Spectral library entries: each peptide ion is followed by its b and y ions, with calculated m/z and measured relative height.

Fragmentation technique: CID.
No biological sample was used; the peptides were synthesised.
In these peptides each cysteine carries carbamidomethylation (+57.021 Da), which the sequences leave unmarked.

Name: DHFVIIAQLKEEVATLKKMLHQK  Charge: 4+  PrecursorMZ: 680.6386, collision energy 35
219.456 2 y5(3+)
250.119 1 b4(2+)
253.093 29 b2
262.155 1 y6(3+)
263.161 1 y4(2+)
275.171 4 y2
342.548 1 y8(3+)
363.203 1 b6(2+)
376.230 1 y9(3+)
389.229 2 b10(3+)
392.729 5 y6(2+)
399.909 25 y10(3+)
400.162 25 b3
412.230 5 y3
432.243 1 b11(3+)
432.932 1 y11(3+)
456.776 4 y7(2+)
462.751 1 b8(2+)
475.258 3 b12(3+)
475.946 2 y12(3+)
499.230 14 b4
508.280 1 b13(3+)
513.318 7 y8(2+)
519.293 3 b9(2+)
525.314 7 y4
531.959 1 b14(3+)
561.659 9 y14(3+)
563.842 1 y9(2+)
565.642 3 b15(3+)
583.340 3 b10(2+)
599.354 11 y15(3+)
599.360 11 y10(2+)
612.314 20 b5
642.040 11 y16(3+)
647.861 19 b11(2+)
648.895 27 y11(2+)
656.355 25 y5
665.719 27 y17(3+)
688.733 2 b18(3+)
703.414 26 y18(3+)
713.416 32 y12(2+)
725.398 15 b6
732.413 5 b19(3+)
741.108 41 y19(3+)
761.917 11 b13(2+)
770.108 14 b20(3+)
774.131 100 y20(3+)
777.937 40 y13(2+)
784.450 24 y6
796.435 10 b7
797.435 10 b14(2+)
815.794 27 b21(3+)
841.985 38 y14(2+)
847.959 7 b15(2+)
858.481 13 b22(3+)
868.840 3 y22(3+)
898.527 27 y15(2+)
904.501 11 b16(2+)
912.545 10 y7
924.494 9 b8
962.556 9 y16(2+)
968.549 2 b17(2+)
998.075 23 y17(2+)
1025.629 4 y8
1032.596 1 b18(2+)
1037.578 9 b9
1054.617 13 y18(2+)
1098.116 7 b19(2+)
1111.159 9 y19(2+)
1126.677 1 y9
1154.658 2 b20(2+)
1160.693 1 y20(2+)
1165.673 1 b10
1197.714 1 y10
1223.188 1 b21(2+)
1234.227 1 y21(2+)
1294.715 1 b11
1296.782 1 y11
1302.757 1 y22(2+)
1423.758 1 b12
1425.825 1 y12
1593.864 1 b14
1694.911 1 b15

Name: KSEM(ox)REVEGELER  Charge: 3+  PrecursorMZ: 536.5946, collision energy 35
173.092 1 b3(2+)
175.119 4 y1
209.126 1 y3(2+)
216.134 1 b2
302.158 1 y5(2+)
304.162 1 y2
324.660 1 b5(2+)
345.177 2 b3
366.680 1 y6(2+)
389.182 2 b6(2+)
416.214 1 y7(2+)
417.246 5 y3
438.716 3 b7(2+)
480.735 1 y8(2+)
492.212 1 b4
503.237 5 b8(2+)
546.288 1 y4
558.786 1 y9(2+)
596.269 3 b10(2+)
603.310 11 y5
632.304 19 y10(2+)
648.313 1 b5
652.811 2 b11(2+)
696.825 9 y11(2+)
717.332 6 b12(2+)
732.352 9 y6
740.341 100 y12(2+)
777.356 1 b6
831.421 2 y7
876.424 1 b7
960.463 1 y8
1005.467 1 b8
1062.488 1 b9
1116.564 1 y9
1191.531 1 b10
1304.615 1 b11

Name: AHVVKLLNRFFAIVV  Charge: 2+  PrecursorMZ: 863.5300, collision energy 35
308.172 6 b3
330.239 1 y3
381.255 1 b7(2+)
401.276 2 y4
407.240 3 b4
426.261 2 y7(2+)
438.277 1 b8(2+)
483.282 1 y8(2+)
516.327 3 b9(2+)
535.335 6 b5
539.824 1 y9(2+)
548.344 2 y5
596.366 1 y10(2+)
648.419 5 b6
660.414 3 y11(2+)
663.396 10 b11(2+)
695.413 9 y6
698.914 15 b12(2+)
709.948 4 y12(2+)
755.456 86 b13(2+)
759.482 3 y13(2+)
761.503 4 b7
804.990 100 b14(2+)
851.514 2 y7
875.546 1 b8
965.557 4 y8
1031.647 2 b9
1078.641 6 y9
1178.716 5 b10
1191.725 6 y10
1319.820 2 y11
1325.784 1 b11
1396.821 2 b12
1418.888 2 y12
1509.905 1 b13
1517.957 2 y13

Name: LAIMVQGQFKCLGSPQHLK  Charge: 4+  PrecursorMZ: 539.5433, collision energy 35
185.128 14 b2
199.132 1 y3(2+)
256.145 1 y7(3+)
260.197 1 y2
263.161 1 y4(2+)
298.213 7 b3
311.687 4 y5(2+)
347.183 1 y9(3+)
355.203 1 y6(2+)
383.714 1 y7(2+)
397.256 1 y3
429.253 3 b4
440.256 1 y8(2+)
500.598 3 y13(3+)
520.271 3 y9(2+)
525.314 2 y4
528.321 7 b5
584.319 2 y10(2+)
619.987 28 y16(3+)
622.367 7 y5
632.659 1 b17(3+)
638.831 2 b11(2+)
656.380 2 b6
657.682 100 y17(3+)
657.853 100 y11(2+)
670.354 1 b18(3+)
681.361 31 y18(3+)
695.373 1 b12(2+)
709.399 8 y6
713.401 1 b7
723.883 1 b13(2+)
750.393 8 y13(2+)
766.421 5 y7
767.399 2 b14(2+)
814.422 5 y14(2+)
841.460 1 b8
863.956 8 y15(2+)
879.505 1 y8
948.485 1 b17(2+)
988.528 1 b9
1021.537 1 y18(2+)
1039.535 1 y9

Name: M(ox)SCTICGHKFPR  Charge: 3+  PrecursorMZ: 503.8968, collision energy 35
175.119 3 y1
210.124 1 y3(2+)
235.075 8 b2
272.172 3 y2
274.171 4 y4(2+)
342.701 5 y5(2+)
371.211 5 y6(2+)
395.105 8 b3
451.227 21 y7(2+)
507.769 4 y8(2+)
546.225 2 b9(2+)
547.335 6 y4
558.293 50 y9(2+)
609.237 3 b5
638.308 100 y10(2+)
668.286 2 b11(2+)
681.824 47 y11(2+)
684.394 1 y5
741.415 2 y6
769.268 1 b6
826.289 1 b7
901.446 1 y7
1014.530 1 y8
1091.443 1 b9

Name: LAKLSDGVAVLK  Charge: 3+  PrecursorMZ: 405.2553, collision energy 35
147.113 4 y1
157.115 8 b3(2+)
180.136 1 y3(2+)
185.128 9 b2
213.657 1 b4(2+)
215.655 10 y4(2+)
257.173 1 b5(2+)
260.197 9 y2
265.189 4 y5(2+)
293.700 3 y6(2+)
313.223 5 b3
314.687 11 b6(2+)
343.198 4 b7(2+)
351.213 2 y7(2+)
359.265 19 y3
392.732 12 b8(2+)
394.729 2 y8(2+)
426.307 2 b4
428.250 4 b9(2+)
430.302 100 y4
451.271 1 y9(2+)
477.785 7 b10(2+)
513.340 3 b5
515.319 82 y10(2+)
529.371 5 y5
550.837 97 y11(2+)
586.392 10 y6
628.366 6 b6
685.388 20 b7
701.419 2 y7
784.456 7 b8
788.451 1 y8
855.493 2 b9
901.535 2 y9
954.562 1 b10

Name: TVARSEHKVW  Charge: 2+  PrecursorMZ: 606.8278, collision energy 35
201.123 1 b2
205.097 1 y1
304.166 4 y2
391.201 1 b7(2+)
393.201 1 y6(2+)
428.262 1 b4
432.261 3 y3
455.249 41 b8(2+)
471.251 1 y7(2+)
504.783 100 b9(2+)
556.304 1 y9(2+)
569.319 3 y4
644.336 6 b6
781.395 7 b7
785.394 1 y6
909.490 8 b8
941.495 1 y7
1008.559 1 b9
1012.532 1 y8

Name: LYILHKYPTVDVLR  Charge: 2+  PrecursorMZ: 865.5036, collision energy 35
277.155 7 b2
288.203 1 y2
387.271 13 y3
390.239 7 b3
400.237 1 y7(2+)
466.274 1 b7(2+)
502.298 3 y4
503.323 4 b4
565.324 1 b9(2+)
601.367 1 y5
614.346 21 y10(2+)
614.858 21 b10(2+)
640.382 32 b5
670.888 9 y11(2+)
672.372 4 b11(2+)
702.414 3 y6
727.430 11 y12(2+)
768.477 39 b6
778.448 6 b13(2+)
799.467 73 y7
808.962 5 y13(2+)
931.540 24 b7
962.531 100 y8
1028.593 1 b8
1090.625 56 y9
1129.641 1 b9
1227.684 29 y10
1228.709 26 b10
1340.769 5 y11
1343.736 10 b11
1442.804 1 b12
1453.853 1 y12
1555.888 2 b13
1616.916 1 y13